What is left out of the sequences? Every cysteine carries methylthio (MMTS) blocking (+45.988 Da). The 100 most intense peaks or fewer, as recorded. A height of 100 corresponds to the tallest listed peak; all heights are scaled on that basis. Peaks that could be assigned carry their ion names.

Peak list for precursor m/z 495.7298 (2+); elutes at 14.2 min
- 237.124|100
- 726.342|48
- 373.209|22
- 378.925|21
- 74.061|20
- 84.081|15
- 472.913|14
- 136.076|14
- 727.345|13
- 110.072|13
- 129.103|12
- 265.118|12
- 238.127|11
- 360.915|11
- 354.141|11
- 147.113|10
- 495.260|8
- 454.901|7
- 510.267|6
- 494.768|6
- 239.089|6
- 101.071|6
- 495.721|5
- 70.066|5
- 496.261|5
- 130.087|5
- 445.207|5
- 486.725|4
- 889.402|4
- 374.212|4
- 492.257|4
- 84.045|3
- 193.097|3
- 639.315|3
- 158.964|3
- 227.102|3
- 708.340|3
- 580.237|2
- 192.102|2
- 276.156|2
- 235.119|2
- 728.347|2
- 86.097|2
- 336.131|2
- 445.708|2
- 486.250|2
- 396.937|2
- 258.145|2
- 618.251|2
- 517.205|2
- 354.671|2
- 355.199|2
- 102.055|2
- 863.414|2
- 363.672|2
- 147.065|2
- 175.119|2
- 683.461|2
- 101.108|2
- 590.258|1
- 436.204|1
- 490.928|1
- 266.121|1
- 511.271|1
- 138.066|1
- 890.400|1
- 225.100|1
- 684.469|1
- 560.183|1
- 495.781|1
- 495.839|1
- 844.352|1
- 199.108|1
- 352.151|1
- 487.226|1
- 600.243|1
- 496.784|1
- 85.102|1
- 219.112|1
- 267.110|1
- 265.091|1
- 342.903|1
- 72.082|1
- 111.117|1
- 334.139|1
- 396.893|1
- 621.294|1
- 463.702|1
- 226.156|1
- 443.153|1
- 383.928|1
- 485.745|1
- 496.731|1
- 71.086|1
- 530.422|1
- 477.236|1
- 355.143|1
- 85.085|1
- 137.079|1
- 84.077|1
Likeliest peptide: no peptide assigned
Neutral mass: 989.445 Da

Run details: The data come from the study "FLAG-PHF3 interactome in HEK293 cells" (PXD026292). The sample material stems from Homo sapiens. Proteins were subjected to digestion with trypsin. Note that the data were acquired on Q Exactive with HCD fragmentation.